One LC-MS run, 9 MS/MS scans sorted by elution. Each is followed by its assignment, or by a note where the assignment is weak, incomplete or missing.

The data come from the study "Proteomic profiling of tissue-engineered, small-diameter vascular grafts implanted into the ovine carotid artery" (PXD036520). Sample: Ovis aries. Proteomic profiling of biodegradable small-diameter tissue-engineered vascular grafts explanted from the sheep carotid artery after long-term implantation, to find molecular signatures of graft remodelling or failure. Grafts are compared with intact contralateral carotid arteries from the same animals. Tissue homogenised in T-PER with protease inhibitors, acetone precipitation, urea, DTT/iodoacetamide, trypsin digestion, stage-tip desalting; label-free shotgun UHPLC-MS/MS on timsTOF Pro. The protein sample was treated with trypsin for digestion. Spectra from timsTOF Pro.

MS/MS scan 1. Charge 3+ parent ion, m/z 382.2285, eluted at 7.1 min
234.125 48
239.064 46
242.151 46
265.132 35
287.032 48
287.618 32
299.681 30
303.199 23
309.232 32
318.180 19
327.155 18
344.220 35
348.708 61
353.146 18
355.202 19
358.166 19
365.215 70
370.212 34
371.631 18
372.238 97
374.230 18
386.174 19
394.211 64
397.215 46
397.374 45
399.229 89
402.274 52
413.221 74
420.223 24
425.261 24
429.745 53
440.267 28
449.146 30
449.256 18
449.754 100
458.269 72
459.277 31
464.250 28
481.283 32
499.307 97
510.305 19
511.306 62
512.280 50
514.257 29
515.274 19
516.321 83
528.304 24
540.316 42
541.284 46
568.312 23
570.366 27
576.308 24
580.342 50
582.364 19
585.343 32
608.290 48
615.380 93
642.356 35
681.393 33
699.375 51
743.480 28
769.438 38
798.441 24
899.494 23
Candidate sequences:
1. TKGN[Deamidated]KVNVGVK, probability 0.95
Calculated monoisotopic mass: 1143.6612 Da
Explained intensity: 29%
Annotated peaks: y6-NH3++ 299.681, y3 303.199, int VNVG 370.212, y7++ 372.238, y4 402.274, b8-NH3++ 413.221, y9-NH3++ 449.754, y9++ 458.269, b5-H2O 512.280, y5 516.321, y6 615.380, y7 743.480, b9 899.494

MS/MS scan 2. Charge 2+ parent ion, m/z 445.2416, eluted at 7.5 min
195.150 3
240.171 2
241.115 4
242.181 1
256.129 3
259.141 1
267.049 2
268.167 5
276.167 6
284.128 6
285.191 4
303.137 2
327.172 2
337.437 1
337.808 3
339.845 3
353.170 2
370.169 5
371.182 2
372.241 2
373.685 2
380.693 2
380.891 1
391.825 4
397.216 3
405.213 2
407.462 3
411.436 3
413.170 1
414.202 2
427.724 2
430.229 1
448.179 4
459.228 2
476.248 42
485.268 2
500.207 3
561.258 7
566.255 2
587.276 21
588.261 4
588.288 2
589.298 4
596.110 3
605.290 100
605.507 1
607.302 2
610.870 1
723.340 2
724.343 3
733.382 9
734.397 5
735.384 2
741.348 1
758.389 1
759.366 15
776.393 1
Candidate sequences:
1. LK[Carbamyl]EAETR, probability 0.85
2. [Carbamyl]-LKEAETR, probability 0.05
Calculated monoisotopic mass: 888.4665 Da
Explained intensity: 63%
Annotated peaks, assuming the first: y2-NH3 259.141, b2-NH3 268.167, y2 276.167, b2 285.191, y3 405.213, y4 476.248, b4 485.268, y5-H2O 587.276, y5-NH3 588.261, y5 605.290, y6-H2O 758.389, y6-NH3 759.366, y6 776.393

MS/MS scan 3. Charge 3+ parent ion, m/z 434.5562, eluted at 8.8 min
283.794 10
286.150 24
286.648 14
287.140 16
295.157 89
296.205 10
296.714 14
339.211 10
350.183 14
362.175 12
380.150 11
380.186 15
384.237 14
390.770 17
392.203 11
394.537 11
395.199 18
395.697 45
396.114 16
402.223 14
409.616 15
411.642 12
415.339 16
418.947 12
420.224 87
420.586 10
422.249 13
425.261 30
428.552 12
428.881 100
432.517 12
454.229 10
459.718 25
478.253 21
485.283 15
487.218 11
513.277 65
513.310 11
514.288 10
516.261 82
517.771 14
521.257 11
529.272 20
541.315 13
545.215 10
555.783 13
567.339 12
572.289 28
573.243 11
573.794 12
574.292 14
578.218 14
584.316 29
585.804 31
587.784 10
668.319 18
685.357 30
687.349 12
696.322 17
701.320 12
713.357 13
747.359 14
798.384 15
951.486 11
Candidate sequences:
1. [Carbamyl]-ARLEAEERER, probability 0.80
Annotated peaks: y2-H2O 286.150, y4-NH3++ 286.648, y2-NH3 287.140, y4++ 295.157, b3 384.237, y6++ 395.199, precursor-H2O+++ 428.552, precursor-NH3+++ 428.881, y7++ 459.718, a4 485.283, b4 513.277, y8++ 516.261, b5 584.316, y9-NH3++ 585.804, y5-NH3 701.320, b6 713.357

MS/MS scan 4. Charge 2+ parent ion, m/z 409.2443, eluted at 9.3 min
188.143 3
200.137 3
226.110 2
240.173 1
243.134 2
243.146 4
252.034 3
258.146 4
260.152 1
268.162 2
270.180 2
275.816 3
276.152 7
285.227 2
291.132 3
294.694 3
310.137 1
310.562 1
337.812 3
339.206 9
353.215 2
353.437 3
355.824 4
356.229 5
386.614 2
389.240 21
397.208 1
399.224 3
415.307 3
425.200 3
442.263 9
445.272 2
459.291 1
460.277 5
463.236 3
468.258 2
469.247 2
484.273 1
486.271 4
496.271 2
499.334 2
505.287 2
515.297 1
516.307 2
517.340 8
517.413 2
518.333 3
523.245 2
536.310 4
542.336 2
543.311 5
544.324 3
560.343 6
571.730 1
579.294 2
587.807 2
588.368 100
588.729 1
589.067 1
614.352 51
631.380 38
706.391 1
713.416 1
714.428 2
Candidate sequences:
1. SVAK[Carbamyl]LEK, probability 0.75
2. [Carbamyl]-SVAKLEK, probability 0.15
Annotated peaks, assuming the first: b3 258.146, y2 276.152, int AK[Carbamyl]L 356.229, y3 389.240, b5 542.336, y4-NH3 543.311, y4 560.343, y5-NH3 614.352, y5 631.380, y6-NH3 713.416

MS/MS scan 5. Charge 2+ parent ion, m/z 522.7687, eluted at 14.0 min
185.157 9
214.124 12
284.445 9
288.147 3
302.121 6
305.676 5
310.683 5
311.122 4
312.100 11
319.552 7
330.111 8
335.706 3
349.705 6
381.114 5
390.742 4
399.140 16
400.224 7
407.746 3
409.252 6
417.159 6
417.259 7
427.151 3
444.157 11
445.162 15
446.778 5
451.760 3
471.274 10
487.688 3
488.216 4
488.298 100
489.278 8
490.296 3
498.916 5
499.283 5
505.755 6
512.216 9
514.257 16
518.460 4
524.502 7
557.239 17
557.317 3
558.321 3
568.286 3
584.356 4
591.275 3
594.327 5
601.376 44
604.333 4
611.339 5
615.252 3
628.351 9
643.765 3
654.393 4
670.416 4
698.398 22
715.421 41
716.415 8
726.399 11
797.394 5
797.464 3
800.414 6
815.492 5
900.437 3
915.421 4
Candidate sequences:
1. C[Pyro-carbamidomethyl]SVNLANKR, probability 0.75
Annotated peaks: a3 302.121, b3-H2O 312.100, b3 330.111, y6-NH3++ 349.705, y3-NH3 400.224, y7++ 407.746, y3 417.259, b4 444.157, y4-NH3 471.274, y4 488.298, precursor-NH3++ 514.257, b5 557.239, y5-NH3 584.356, y5 601.376, y6-NH3 698.398, y6 715.421, y7-NH3 797.464

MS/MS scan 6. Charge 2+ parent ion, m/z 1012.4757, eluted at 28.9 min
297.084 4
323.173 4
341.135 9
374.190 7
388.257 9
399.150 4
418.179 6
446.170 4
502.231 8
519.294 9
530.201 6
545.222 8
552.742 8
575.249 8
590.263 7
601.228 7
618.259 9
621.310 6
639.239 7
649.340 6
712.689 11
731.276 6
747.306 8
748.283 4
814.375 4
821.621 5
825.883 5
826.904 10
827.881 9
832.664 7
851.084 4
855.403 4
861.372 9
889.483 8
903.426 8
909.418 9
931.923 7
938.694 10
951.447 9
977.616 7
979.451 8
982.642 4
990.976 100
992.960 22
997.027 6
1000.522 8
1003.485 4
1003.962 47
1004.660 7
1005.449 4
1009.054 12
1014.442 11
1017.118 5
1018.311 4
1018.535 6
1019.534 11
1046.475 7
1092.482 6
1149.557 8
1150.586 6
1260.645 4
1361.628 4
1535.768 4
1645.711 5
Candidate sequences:
1. [Carbamyl]-AMKDEEKMELQEMQLK, probability 0.40
2. [Carbamyl]-AMKDEEKMEIQEMQLK, probability 0.40
3. AMK[Carbamyl]DEEKMELQEMQLK, probability 0.10
Annotated peaks, assuming the first: b3 374.190, y3 388.257, y4 519.294, a5 590.263, b5-NH3 601.228, b5 618.259, b6 747.306, y13++ 825.883, y7 889.483, y8-H2O 1000.522, precursor-H2O++ 1003.485, precursor-NH3++ 1003.962, y8 1018.535, y9 1149.557, y10-NH3 1260.645, y12 1535.768

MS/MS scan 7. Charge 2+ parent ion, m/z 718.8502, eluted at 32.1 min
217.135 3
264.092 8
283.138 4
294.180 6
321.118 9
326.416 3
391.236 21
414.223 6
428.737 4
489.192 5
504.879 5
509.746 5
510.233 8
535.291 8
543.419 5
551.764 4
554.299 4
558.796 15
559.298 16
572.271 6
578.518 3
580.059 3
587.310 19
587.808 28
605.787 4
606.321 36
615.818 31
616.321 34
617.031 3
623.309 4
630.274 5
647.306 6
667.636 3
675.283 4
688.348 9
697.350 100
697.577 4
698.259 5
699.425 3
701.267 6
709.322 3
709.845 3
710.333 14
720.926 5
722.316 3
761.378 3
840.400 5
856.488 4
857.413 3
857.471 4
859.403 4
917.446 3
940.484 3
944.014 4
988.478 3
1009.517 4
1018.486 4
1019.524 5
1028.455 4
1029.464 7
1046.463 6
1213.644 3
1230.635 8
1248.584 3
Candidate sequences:
1. [Carbamyl]-YGGPYHIAGSPFK, probability 0.85
Calculated monoisotopic mass: 1435.6884 Da
Explained intensity: 49%
Annotated peaks: y2 294.180, b3 321.118, y3 391.236, y8++ 428.737, y5 535.291, y10++ 558.796, y10++ isotope 559.298, b11++ 572.271, y11++ 587.310, y11++ isotope 587.808, y6 606.321, y12++ 615.818, y12++ isotope 616.321, precursor-H2O++ 709.845, precursor-NH3++ 710.333, y9 1019.524, b10-H2O 1028.455, b10 1046.463, y12 1230.635

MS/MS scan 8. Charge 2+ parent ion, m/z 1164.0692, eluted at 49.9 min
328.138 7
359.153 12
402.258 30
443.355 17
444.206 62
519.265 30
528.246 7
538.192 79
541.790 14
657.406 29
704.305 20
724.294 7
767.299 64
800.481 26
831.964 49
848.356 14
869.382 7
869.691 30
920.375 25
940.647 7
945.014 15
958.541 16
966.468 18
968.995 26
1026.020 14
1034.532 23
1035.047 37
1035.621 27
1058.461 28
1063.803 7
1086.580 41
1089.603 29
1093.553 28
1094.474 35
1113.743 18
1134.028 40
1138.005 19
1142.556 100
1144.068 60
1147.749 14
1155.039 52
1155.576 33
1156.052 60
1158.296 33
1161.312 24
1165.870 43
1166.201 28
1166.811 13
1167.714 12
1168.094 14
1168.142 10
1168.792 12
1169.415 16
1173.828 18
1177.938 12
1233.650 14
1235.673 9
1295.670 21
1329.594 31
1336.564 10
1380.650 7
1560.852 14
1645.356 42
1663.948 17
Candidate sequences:
1. [Carbamyl]-TDMFQTVDLFEGKDLAAVQR, probability 0.40
Annotated peaks: int QTVD 444.206, b4 538.192, y6 657.406, b6 767.299, b7-H2O 848.356, y17++ 968.995, y18-NH3++ 1026.020, y18++ 1034.532, y10 1086.580, b9 1094.474, precursor-H2O++ 1155.039, y11 1233.650, y14 1560.852

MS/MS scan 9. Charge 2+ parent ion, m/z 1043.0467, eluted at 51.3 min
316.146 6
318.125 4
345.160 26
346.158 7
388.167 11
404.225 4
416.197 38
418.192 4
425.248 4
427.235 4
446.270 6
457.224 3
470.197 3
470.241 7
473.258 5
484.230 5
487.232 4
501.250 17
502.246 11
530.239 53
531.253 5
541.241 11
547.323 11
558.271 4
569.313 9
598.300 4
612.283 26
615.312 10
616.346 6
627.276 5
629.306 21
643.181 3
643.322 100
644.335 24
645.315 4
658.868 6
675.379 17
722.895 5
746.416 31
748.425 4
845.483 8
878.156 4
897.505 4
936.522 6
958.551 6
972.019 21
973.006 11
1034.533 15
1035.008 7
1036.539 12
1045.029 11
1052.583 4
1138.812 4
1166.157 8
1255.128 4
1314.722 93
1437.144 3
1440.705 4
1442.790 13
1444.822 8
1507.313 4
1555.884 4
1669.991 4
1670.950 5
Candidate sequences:
1. [Carbamyl]-VAMANIQPQMLVAGATSIAR, probability 0.90
Calculated monoisotopic mass: 2084.0871 Da
Explained intensity: 60%
Annotated peaks: b3 345.160, int AMAN 388.167, b4 416.197, y4 446.270, int PQML 470.241, a5 502.246, b5 530.239, y5 547.323, int PQMLV 569.313, b6 643.322, y7 675.379, y8 746.416, y9 845.483, y19++ 972.019, precursor-NH3++ 1034.533, y13 1314.722, y14 1442.790, y15 1555.884